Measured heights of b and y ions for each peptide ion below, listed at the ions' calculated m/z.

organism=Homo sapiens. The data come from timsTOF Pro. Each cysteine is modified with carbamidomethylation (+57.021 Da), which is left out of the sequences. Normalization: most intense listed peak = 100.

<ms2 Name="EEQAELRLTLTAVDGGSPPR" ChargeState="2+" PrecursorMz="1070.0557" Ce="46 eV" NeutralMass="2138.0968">
<mz_values>784.395 855.432 956.480 1069.564 1070.548</mz_values>
<intensity_values>38.8 34.1 61.6 26.7 100.0</intensity_values>
<ion>"y8" "y9" "y10" "y11" "b9"</ion>
</ms2>

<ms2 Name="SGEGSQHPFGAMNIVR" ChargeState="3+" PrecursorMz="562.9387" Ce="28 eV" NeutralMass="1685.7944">
<mz_values>501.314 502.771 528.231 571.300 632.355 678.846 707.356 760.413 771.878 780.327 800.388 907.482 1004.535</mz_values>
<intensity_values>50.5 62.4 91.4 100.0 40.9 26.9 62.9 37.1 21.0 69.3 57.5 41.4 25.8</intensity_values>
<ion>"y4" "y9++" "b11++" "y10++" "y5" "y12++" "y13++" "y7" "y14++" "b8" "y15++" "y8" "y9"</ion>
</ms2>

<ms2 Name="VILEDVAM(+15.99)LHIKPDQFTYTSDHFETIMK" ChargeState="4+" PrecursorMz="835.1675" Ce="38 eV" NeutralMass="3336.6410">
<mz_values>326.244 570.313 604.784 621.328 686.316 736.840 810.374 905.455 980.443 1107.514 1169.562 1299.622 1472.673</mz_values>
<intensity_values>6.0 56.0 82.7 50.0 68.0 50.7 100.0 27.3 68.0 41.3 36.0 47.3 73.3</intensity_values>
<ion>"b3" "b5" "y10++" "y5" "y11++" "y12++" "y13++" "y7" "y16++" "y9" "y19++" "y21++" "y12"</ion>
</ms2>

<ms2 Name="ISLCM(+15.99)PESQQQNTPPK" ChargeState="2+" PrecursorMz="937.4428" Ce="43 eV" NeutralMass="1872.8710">
<mz_values>314.207 341.218 442.266 940.485 1432.620 1533.667</mz_values>
<intensity_values>63.8 51.7 100.0 50.3 36.9 41.6</intensity_values>
<ion>"b3" "y3" "y4" "y8" "b12" "b13"</ion>
</ms2>

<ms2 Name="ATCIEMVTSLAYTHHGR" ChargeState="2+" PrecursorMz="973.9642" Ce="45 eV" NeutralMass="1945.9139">
<mz_values>369.199 607.306 706.290 770.369 805.358 841.406 1041.522 1142.570 1241.639 1501.722</mz_values>
<intensity_values>89.6 81.2 100.0 89.6 78.1 90.6 22.9 74.0 55.2 70.8</intensity_values>
<ion>"y3" "y5" "b6" "y6" "b7" "y7" "y9" "y10" "y11" "y13"</ion>
</ms2>

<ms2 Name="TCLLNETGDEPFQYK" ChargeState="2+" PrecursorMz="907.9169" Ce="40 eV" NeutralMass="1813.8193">
<mz_values>262.086 310.176 375.170 488.254 585.303 602.297 682.356 731.339 811.398 983.447 1004.435 1084.495 1133.478 1213.537 1327.580 1440.664</mz_values>
<intensity_values>40.1 100.0 47.3 37.1 38.3 47.3 38.3 13.2 31.7 42.5 52.7 38.9 55.1 50.3 50.9 31.7</intensity_values>
<ion>"b2" "y2" "b3" "b4" "y4" "b5" "y5" "b6" "y6" "y8" "b9" "y9" "b10" "y10" "y11" "y12"</ion>
</ms2>

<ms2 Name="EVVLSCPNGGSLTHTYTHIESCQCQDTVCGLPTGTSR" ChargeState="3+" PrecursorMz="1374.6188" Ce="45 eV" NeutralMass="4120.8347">
<mz_values>328.187 528.303 618.321 788.426 1047.525 1555.192</mz_values>
<intensity_values>62.6 90.1 92.3 100.0 27.5 9.9</intensity_values>
<ion>"b3" "b5" "y6" "y8" "y10" "y27++"</ion>
</ms2>